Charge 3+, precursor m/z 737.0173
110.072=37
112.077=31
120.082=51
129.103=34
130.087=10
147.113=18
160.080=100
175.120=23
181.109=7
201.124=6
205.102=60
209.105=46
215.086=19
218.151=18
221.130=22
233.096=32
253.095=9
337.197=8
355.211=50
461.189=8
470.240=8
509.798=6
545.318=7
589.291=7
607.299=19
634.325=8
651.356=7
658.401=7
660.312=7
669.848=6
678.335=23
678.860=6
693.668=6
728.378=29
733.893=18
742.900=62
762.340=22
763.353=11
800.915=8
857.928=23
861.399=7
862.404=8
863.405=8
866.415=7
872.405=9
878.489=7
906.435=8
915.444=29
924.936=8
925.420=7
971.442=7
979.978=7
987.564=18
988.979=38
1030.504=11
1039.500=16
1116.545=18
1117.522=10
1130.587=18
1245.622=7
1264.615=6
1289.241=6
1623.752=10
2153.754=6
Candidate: MTFDDDIRVPFGHAHN(+0.98)HAK - confident
Modified residues: deamidation on N16
Chemical formula: C97H141N29O29S
Mass error: +5.9 ppm
Share of listed intensity explained: 59%
Bond coverage: 12 of 18
From protein: Armadillo repeat-containing protein 6 (ARMC6, Q6NXE6)
Position in protein: 249-267
Organism: Homo sapiens
Measured neutral mass: 2208.030 Da
Residues whose order the peaks leave open: I7-V9, P10-H13
Peak annotations: y_1 (147.11) | y_2 (218.15) | y_3 (355.21) | y_4 (470.24) | y_5 (607.30) | y_6 (678.34) | y_10 (1116.55) | y_13^2 (742.90) | y_15^2 (857.93) | y_16^2 (915.44) | y_17^2 (988.98) | y_18^2 (1039.50) | b_2 (233.10) | y_1-H2O (129.10) | y_1-NH3 (130.09) | y_2-NH3 (201.12) | y_16-H2O^2 (906.44) | y_17-H2O^2 (979.98) | y_18-H2O^2 (1030.50) | b_2-H2O (215.09) | b_11-H2O^2 (660.31) | b_15-H2O^2 (861.40) | a_2 (205.10) | int. HA-CO (181.11) | int. HA (209.11) | int. HN(+0.98) (253.10) | int. HAHN(+0.98) (461.19) | imm. H (110.07) | imm. F (120.08)

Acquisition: Derived from Homo sapiens. Ion dissociation was performed by HCD.